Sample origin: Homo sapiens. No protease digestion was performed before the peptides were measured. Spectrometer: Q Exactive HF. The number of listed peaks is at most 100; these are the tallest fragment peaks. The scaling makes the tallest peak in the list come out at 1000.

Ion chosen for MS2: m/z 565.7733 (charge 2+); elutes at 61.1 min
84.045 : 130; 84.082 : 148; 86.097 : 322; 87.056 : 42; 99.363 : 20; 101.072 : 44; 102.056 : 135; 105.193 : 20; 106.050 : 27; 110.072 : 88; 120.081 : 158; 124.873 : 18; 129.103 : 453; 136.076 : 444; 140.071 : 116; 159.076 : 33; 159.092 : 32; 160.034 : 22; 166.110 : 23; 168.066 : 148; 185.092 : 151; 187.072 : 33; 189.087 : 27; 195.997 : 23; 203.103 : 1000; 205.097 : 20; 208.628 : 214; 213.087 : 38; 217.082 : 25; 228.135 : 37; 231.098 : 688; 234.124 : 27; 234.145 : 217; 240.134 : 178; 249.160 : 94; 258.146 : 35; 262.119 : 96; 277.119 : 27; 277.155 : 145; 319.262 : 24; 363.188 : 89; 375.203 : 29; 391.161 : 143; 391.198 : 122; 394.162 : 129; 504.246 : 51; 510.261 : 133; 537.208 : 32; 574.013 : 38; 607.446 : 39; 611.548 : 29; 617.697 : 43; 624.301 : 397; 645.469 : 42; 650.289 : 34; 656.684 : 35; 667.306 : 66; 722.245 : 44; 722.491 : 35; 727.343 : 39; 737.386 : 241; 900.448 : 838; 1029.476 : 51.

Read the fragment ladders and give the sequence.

The precursor ion at m/z 565.7733 carries charge 2+, so its neutral mass is 1129.532 Da.

Starting from water plus a proton (19.018), the y series reads from the C-terminus:
y1 106.050: +87.032 = S
y2 234.145: +128.095 = K
y3 363.188: +129.043 = E
y4 510.261: +147.073 = F
y5 624.301: +114.040 = N
y6 737.386: +113.085 = L/I
y7 900.448: +163.062 = Y
Delta mass, final y ion to intact peptide (MH+): 230.09 = a gap that fits E + T, or M + V (order open)

b series, read from the N-terminus, starting from a proton (1.007):
b2 231.098: +230.091 = a gap that fits E + T, or M + V (order open)
b3 394.162: +163.064 = Y

From these steps alone: <gap 230.091>YLNFEKS. Leu and Ile weigh the same, so both are written L.

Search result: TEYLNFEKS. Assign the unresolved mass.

The gap of 230.091 is TE, calculated 230.090.
Total: 1129.529 Da calculated, 1129.532 Da from the precursor.

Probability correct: 0.99
Peak labels: 84.045 (E-H2O immonium); 84.082 (K-NH3 immonium); 86.097 (L/I immonium); 87.056 (N immonium); 102.056 (E immonium); 106.050 (y1); 120.081 (F immonium); 136.076 (Y immonium); 203.103 (a2); 213.087 (b2-H2O); 228.135 (int. LN); 231.098 (b2); 234.124 (int. NF-CO); 234.145 (y2); 240.134 (int. EK-H2O); 249.160 (int. YL-CO); 258.146 (int. EK); 262.119 (int. NF); 277.119 (int. FE); 277.155 (int. YL); 363.188 (y3); 375.203 (int. LNF); 391.161 (int. NFE); 391.198 (int. YLN); 394.162 (b3); 504.246 (b8-H2O++); 510.261 (y4); 624.301 (y5); 737.386 (y6); 900.448 (y7)